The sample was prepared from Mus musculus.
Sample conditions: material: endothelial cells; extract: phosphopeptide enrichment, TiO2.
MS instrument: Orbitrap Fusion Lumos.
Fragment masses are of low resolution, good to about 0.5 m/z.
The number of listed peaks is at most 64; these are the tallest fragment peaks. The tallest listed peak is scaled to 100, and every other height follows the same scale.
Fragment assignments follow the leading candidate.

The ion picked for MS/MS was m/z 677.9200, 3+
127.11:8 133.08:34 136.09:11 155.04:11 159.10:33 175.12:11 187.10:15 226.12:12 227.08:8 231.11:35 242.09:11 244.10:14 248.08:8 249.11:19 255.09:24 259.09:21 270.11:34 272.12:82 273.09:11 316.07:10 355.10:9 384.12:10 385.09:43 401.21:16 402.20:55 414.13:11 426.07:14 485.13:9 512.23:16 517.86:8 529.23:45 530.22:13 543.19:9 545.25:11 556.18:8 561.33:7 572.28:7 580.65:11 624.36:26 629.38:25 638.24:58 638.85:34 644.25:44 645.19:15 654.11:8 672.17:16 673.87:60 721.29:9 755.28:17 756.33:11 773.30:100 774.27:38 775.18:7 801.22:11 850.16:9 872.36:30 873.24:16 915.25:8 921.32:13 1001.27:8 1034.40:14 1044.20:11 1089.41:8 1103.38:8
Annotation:
m/z 175.12: y1
m/z 249.11: a2
m/z 255.09: y2-NH3
m/z 259.09: b2-H2O
m/z 272.12: y2
m/z 316.07: b3-H2O
m/z 384.12: y3-NH3
m/z 401.21: y3
m/z 512.23: y4-NH3
m/z 529.23: y4
m/z 530.22: y4 isotope
m/z 580.65: b10 2+
m/z 644.25: y5
m/z 645.19: y5 isotope
m/z 672.17: precursor-H2O 3+
m/z 773.30: y6
m/z 774.27: y6 isotope
m/z 850.16: y14 2+
m/z 872.36: y7
m/z 873.24: y7 isotope
m/z 1001.27: y8
Peptide: EFGDGS[+79.9663]DENEVEDQEPR
Match probability: 0.99
Modifications: phosphorylation on S6 | Chemical formula: C78H115N22O40P | Monoisotopic mass: 2030.7379 Da | Bond coverage: 9 of 16 | Source protein: DnaJ homolog subfamily C member 21 (Dnajc21, E9Q8D0) | Residues: 278-294